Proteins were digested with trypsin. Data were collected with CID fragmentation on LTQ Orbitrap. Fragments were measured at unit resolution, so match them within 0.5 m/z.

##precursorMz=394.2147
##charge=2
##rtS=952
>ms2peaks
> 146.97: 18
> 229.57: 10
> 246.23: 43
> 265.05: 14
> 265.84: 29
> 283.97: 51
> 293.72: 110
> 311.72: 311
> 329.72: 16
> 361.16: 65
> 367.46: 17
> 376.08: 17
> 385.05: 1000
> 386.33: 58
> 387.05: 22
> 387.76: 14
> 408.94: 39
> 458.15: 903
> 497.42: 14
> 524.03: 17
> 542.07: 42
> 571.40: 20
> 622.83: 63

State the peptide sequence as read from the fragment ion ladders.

The precursor m/z of 394.2147 at charge 2+ translates to a neutral mass of 786.415 Da.

y ladder as read from the C-terminus, with water plus a proton (19.018) as the base:
y1 146.97: +127.95 = K/Q
y2 246.23: +99.26 = V
y3 361.16: +114.93 = D
y4 458.15: +96.99 = P
y5 571.40: +113.25 = L/I
Gap between the last y ion and the whole peptide (MH+): 216.02 = a gap, perhaps D + T, or E + S

Together the steps give {216.02}LPDV(K/Q), with each open stretch written as its mass. L stands for leucine or isoleucine, which have the same mass.

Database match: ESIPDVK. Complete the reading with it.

- ES: calculated 216.075, observed 216.02
Peptide mass: 786.412 Da (calculated).

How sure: 99%
Labelled peaks: y_1 at 146.97, y_2 at 246.23, y_3 at 361.16, prec-H2O 2+ at 385.05, b_4-H2O at 408.94, y_4 at 458.15, b_5 at 542.07, y_5 at 571.40